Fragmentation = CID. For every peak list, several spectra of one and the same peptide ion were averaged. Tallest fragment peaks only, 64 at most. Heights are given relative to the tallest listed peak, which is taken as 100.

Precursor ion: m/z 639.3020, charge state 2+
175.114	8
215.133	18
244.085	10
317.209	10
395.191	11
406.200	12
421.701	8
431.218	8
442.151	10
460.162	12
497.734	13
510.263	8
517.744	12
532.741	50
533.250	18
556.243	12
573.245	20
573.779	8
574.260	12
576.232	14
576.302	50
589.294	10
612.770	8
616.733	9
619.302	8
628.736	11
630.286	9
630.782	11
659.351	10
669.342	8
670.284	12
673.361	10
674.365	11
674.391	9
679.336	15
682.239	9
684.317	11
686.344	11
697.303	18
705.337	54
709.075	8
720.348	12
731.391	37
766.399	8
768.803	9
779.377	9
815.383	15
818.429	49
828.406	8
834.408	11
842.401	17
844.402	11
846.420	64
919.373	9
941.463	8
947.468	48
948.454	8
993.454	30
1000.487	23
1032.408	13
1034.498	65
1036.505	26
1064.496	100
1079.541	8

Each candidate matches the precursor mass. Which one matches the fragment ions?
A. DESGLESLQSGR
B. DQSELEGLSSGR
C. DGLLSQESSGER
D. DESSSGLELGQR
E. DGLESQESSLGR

Answer B: DQSELEGLSSGR. The b and y ions that match come to 1 for A, 9 for B, 1 for C, 1 for D and 2 for E.

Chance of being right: 0.99
Fragment matches: {"y10": 1034.498, "y7": 705.337, "y6": 576.302, "y8": 818.429, "y9": 947.468, "b5": 573.245, "y4": 406.200, "b4": 460.162, "prec-17^2+": 630.782, "b4-18": 442.151, "prec-18^2+": 630.286, "y1": 175.114}